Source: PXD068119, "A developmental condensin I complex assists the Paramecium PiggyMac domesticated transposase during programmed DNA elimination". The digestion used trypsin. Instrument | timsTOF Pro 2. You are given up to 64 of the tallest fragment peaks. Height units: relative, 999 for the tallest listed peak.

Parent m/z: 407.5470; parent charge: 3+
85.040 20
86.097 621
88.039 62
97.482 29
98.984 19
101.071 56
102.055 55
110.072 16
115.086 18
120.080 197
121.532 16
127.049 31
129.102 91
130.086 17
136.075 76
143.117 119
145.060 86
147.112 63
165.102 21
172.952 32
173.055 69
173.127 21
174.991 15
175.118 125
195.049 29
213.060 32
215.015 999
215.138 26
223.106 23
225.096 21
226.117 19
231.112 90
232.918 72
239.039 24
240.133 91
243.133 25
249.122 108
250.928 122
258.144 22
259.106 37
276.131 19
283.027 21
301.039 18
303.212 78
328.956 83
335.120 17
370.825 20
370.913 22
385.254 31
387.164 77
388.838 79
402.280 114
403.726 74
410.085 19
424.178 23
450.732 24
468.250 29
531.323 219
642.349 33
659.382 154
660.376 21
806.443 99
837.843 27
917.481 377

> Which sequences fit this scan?
- DGLEFQEVKR (prob. 0.99)

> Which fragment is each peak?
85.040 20 ?
86.097 621 imm L/I
88.039 62 a1
97.482 29 ?
98.984 19 ?
101.071 56 imm Q
102.055 55 imm E
110.072 16 ?
115.086 18 ?
120.080 197 imm F
121.532 16 ?
127.049 31 ?
129.102 91 ?
130.086 17 ?
136.075 76 ?
143.117 119 ?
145.060 86 a2
147.112 63 ?
165.102 21 ?
172.952 32 ?
173.055 69 b2
173.127 21 ?
174.991 15 ?
175.118 125 y1
195.049 29 ?
213.060 32 ?
215.015 999 ?
215.138 26 int(LE-CO)
223.106 23 ?
225.096 21 ?
226.117 19 ?
231.112 90 ?
232.918 72 ?
239.039 24 ?
240.133 91 ?
243.133 25 int(LE)
249.122 108 ?
250.928 122 ?
258.144 22 a3
259.106 37 ?
276.131 19 int(FQ)
283.027 21 ?
301.039 18 ?
303.212 78 y2
328.956 83 ?
335.120 17 ?
370.825 20 ?
370.913 22 ?
385.254 31 y3-NH3
387.164 77 ?
388.838 79 ?
402.280 114 y3
403.726 74 y6++
410.085 19 ?
424.178 23 ?
450.732 24 ?
468.250 29 y7++
531.323 219 y4
642.349 33 y5-NH3
659.382 154 y5
660.376 21 ?
806.443 99 y6
837.843 27 ?
917.481 377 y7-H2O

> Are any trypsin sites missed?
Cleavage was missed after K9, for a total of 1.

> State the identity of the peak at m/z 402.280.
m/z 402.280: y3, the last 3 residues (VKR), charge 1+.